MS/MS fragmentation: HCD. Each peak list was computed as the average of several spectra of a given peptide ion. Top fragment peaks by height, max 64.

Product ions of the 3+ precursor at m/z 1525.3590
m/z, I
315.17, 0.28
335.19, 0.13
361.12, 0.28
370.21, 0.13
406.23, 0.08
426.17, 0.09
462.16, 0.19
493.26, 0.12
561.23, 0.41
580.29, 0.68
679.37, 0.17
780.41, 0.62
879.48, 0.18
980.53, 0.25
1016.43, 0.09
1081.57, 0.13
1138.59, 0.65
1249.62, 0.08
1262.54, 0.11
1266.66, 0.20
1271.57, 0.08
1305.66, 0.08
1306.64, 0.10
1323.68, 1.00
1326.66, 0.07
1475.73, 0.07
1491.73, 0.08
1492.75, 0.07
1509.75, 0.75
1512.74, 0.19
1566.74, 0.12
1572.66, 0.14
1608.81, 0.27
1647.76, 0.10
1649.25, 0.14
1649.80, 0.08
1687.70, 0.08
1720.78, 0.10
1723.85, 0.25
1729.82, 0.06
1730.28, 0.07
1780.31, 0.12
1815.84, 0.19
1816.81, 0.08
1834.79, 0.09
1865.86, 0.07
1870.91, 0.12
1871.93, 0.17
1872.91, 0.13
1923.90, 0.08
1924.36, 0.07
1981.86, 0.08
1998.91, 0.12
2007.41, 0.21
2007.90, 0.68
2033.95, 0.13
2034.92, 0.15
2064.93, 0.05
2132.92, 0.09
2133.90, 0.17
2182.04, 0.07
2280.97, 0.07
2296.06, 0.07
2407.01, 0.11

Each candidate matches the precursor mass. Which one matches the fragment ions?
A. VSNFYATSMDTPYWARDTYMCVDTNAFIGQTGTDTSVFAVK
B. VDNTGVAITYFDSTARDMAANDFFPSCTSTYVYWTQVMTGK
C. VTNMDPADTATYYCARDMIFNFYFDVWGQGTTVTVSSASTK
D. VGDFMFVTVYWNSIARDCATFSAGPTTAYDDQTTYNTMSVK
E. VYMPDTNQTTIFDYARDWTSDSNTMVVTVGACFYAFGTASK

Candidate C: VTNMDPADTATYYCARDMIFNFYFDVWGQGTTVTVSSASTK. Matched ions (b and y): 1 for A, 0 for B, 23 for C, 1 for D and 3 for E.

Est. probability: 99%
Annotation: 315.17 b3, 335.19 y3, 361.12 internal-NMD, 406.23 y4, 426.17 internal-YFD, 462.16 internal-TNMD, 493.26 y5, 561.23 b5, 580.29 y6, 780.41 y8, 879.48 y9, 980.53 y10, 1016.43 b10, 1081.57 y11, 1138.59 y12, 1249.62 y13-NH3, 1262.54 b12-H2O, 1266.66 y13, 1305.66 y14-H2O, 1306.64 y14-NH3, 1323.68 y14, 1509.75 y15, 1608.81 y16, 1647.76 y29^2, 1720.78 y30-NH3^2, 1723.85 y17, 1865.86 y33^2, 1870.91 y18, 1871.93 y18 iso1, 1872.91 y18 iso2, 1998.91 y36-NH3^2, 2007.41 y36^2, 2007.90 y36^2 iso1, 2064.93 y37^2, 2132.92 b19, 2133.90 b19 iso1